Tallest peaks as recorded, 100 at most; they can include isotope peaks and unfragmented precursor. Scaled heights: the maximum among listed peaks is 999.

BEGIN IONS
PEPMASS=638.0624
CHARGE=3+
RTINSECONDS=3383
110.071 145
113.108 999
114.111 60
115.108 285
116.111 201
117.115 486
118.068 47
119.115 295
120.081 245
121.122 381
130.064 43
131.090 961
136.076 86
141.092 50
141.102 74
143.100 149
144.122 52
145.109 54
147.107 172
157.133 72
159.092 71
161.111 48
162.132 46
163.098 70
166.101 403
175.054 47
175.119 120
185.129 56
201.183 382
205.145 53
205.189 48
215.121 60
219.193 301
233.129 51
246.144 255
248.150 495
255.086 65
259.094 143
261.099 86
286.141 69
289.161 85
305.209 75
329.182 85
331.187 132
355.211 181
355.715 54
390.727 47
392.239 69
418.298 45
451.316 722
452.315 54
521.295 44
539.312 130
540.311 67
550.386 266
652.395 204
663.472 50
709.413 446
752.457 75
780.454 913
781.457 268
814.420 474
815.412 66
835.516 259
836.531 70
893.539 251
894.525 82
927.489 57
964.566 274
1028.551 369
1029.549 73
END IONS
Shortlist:
- (itraq8)-SFIGAIAIGDLVK(itraq8), probability 99%
Chemical formula: C75[13C]14H150N20[15N]2O23; Calculated mass: 1911.1655 Da; Explained intensity: 50%; Order not shown by the fragments: G9-D10
Assignments: 113.11 (reporter); 114.11 (reporter); 115.11 (reporter); 116.11 (reporter); 117.12 (reporter); 119.12 (reporter); 121.12 (reporter); 286.14 (int IGD); 392.24 (b1); 451.32 (y1); 452.32 (y1 iso1); 521.30 (b2-H2O); 539.31 (b2); 540.31 (b2 iso1); 550.39 (y2); 652.40 (b3); 663.47 (y3); 709.41 (b4); 752.46 (y12-NH3²⁺); 780.45 (b5); 781.46 (b5 iso1); 835.52 (y5); 893.54 (b6); 964.57 (b7)

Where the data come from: Enzyme used for proteolysis: trypsin. Instrument: Q Exactive.